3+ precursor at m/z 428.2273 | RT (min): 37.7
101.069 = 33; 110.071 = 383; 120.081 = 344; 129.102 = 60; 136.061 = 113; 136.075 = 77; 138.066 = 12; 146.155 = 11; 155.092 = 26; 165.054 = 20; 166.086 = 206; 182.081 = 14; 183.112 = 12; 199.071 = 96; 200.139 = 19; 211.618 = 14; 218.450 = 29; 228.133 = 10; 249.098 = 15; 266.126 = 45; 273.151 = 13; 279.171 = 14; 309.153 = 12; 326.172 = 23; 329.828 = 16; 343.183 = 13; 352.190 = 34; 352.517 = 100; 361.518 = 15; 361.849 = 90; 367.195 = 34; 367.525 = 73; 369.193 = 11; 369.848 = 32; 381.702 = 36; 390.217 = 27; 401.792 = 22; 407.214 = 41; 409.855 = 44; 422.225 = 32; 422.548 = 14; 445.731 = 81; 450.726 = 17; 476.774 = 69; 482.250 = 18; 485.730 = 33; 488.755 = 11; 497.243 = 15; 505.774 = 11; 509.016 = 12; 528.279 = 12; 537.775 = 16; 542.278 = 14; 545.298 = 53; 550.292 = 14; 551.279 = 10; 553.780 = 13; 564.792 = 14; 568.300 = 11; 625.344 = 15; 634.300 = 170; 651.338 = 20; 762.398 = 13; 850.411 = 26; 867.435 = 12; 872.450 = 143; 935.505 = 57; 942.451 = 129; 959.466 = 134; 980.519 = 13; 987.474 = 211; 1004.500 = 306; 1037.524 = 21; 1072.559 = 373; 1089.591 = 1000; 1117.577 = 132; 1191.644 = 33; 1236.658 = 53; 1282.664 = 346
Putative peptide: HQRPDKQNLF (0.99)
Elemental formula: C56H87N19O16 | Bonds covered: 7 of 9 | From protein: Queuine tRNA-ribosyltransferase catalytic subunit 1 (QTRT1, Q9BXR0) | Taxon: Homo sapiens
Ions assigned: 1089.591 is a9 | 110.071 is imm H | 1282.664 is prec | 120.081 is imm F | 1004.500 is b8 | 987.474 is b8-NH3 | 166.086 is y1 | 634.300 is b5 | 872.450 is b7-H2O | 1117.577 is b9 | 445.731 is b7 2+ | 266.126 is b2 | 381.702 is b6 2+ | 101.069 is imm Q | 422.225 is b3 | 249.098 is b2-NH3 | 497.243 is internal QRPD | 279.171 is y2 | 550.292 is b9-H2O 2+ | 422.548 is prec-NH3 3+ | 211.618 is b3 2+ | 564.792 is y9-NH3 2+ | 762.398 is b6

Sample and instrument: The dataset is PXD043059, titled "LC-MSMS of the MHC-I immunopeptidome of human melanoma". Sample origin: Homo sapiens. Sample conditions: extract: MHC class I immunoprecipitated peptides. Undigested sample; no protease applied. Mass spectrometer used: orbitrap.